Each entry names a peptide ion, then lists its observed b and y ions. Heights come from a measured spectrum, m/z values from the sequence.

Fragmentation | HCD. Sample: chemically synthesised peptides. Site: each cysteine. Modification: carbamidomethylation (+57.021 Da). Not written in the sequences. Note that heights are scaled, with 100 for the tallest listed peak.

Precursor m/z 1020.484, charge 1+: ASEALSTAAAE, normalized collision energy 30
148.060	8	y1
159.076	15	b2
219.098	10	y2
288.119	100	b3
290.135	10	y3
359.156	98	b4
472.240	73	b5
559.272	14	b6
660.320	15	b7
731.357	17	b8
802.394	21	b9

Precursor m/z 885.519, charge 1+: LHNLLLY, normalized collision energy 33
251.150	88	b2
295.165	4	y2
365.193	100	b3
478.277	97	b4
591.361	79	b5
704.445	20	b6
772.435	6	y6

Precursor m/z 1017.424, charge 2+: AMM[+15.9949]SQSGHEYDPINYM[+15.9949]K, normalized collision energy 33
147.113	17	y1
203.085	15	b2
294.148	53	y2
350.120	17	b3
437.152	11	b4
457.212	40	y3
571.254	50	y4
675.758	7	b12++
732.300	11	b13++
781.391	100	y6
789.322	11	b14++
799.351	7	y13++
846.323	12	b8
896.418	11	y7
975.366	23	b9
1059.482	11	y8
1138.429	16	b10
1188.524	8	y9
1253.456	87	b11
1350.509	8	b12
1382.604	7	y11
1463.593	20	b13
1469.637	14	y12

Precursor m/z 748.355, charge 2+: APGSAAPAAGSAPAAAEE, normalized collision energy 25
148.060	16	y1
169.097	16	b2
277.103	38	y2
313.151	4	b4
348.140	23	y3
384.188	15	b5
419.177	13	y4
455.225	68	b6
490.214	1	y5
552.278	7	b7
587.267	91	y6
623.315	20	b8
658.304	11	y7
694.352	30	b9
751.373	5	b10
802.358	5	y9
838.405	18	b11
873.395	5	y10
909.442	100	b12
1006.495	2	b13
1041.485	16	y12
1077.532	22	b14
1112.522	2	y13
1148.569	30	b15
1219.607	28	b16
1348.649	2	b17

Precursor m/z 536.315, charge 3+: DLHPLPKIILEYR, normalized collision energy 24
338.182	14	y2
366.177	45	b3
401.235	9	b7++
403.742	9	y6++
457.777	18	b8++
467.225	14	y3
514.319	14	b9++
516.316	23	y8++
576.314	14	b5
580.309	45	y4
621.384	100	y10++
635.382	5	b11++
689.914	14	y11++
693.393	41	y5
801.462	18	b7
806.477	14	y6
1031.625	5	y8

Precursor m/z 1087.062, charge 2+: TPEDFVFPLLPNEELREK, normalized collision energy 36
147.113	3	y1
199.108	17	b2
328.150	6	b3
443.177	41	b4
545.341	12	y4
590.246	21	b5
674.383	6	y5
689.314	11	b6
836.383	4	b7
1014.521	54	y8
1127.605	13	y9
1240.690	7	y10
1337.742	100	y11
1484.811	39	y12
1583.879	9	y13
1730.948	6	y14

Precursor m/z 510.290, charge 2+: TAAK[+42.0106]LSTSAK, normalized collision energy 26
147.113	7	y1
173.092	57	b2
218.150	2	y2
244.129	11	b3
305.182	4	y3
388.729	9	y7++
406.230	7	y4
414.235	18	b4
424.248	66	y8++
459.766	18	y9++
493.262	37	y5
527.319	6	b5
606.346	74	y6
776.451	37	y7
802.430	2	b8
847.488	100	y8
873.468	1	b9
918.525	9	y9

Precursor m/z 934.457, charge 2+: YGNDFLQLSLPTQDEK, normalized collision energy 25
147.113	3	y1
221.092	2	b2
276.155	6	y2
335.135	5	b3
391.182	8	y3
450.162	15	b4
519.241	4	y4
597.230	10	b5
620.289	3	y5
710.314	11	b6
717.341	100	y6
830.425	23	y7
838.373	10	b7
917.457	56	y8
951.457	12	b8
1030.542	34	y9
1038.489	5	b9
1151.573	6	b10
1158.600	25	y10
1271.684	16	y11
1418.753	5	y12
1533.780	2	y13

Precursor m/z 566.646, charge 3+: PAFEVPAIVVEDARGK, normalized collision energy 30
169.097	47	b2
204.134	2	y2
216.140	2	y4++
316.166	9	b3
338.175	5	y6++
360.235	2	y3
387.709	26	y7++
431.272	30	y4
437.243	18	y8++
445.208	24	b4
493.785	7	y9++
544.277	57	b5
546.299	30	y5
577.830	90	y11++
627.364	22	y12++
641.329	3	b6
675.342	78	y6
691.886	11	y13++
712.366	68	b7
765.420	35	y14++
774.410	100	y7
800.938	15	y15++
825.451	51	b8
873.479	61	y8
924.519	14	b9
986.563	11	y9
1057.600	7	y10
1154.653	39	y11
1253.721	2	y12

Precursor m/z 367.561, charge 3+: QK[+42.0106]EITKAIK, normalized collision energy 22
147.113	47	y1
230.168	15	y4++
260.197	7	y2
280.692	56	y5++
299.171	5	b2
331.234	59	y3
337.234	73	y6++
401.755	100	y7++
428.214	5	b3
459.329	33	y4
477.785	29	b8++
486.808	70	y8++
541.298	5	b4
560.377	38	y5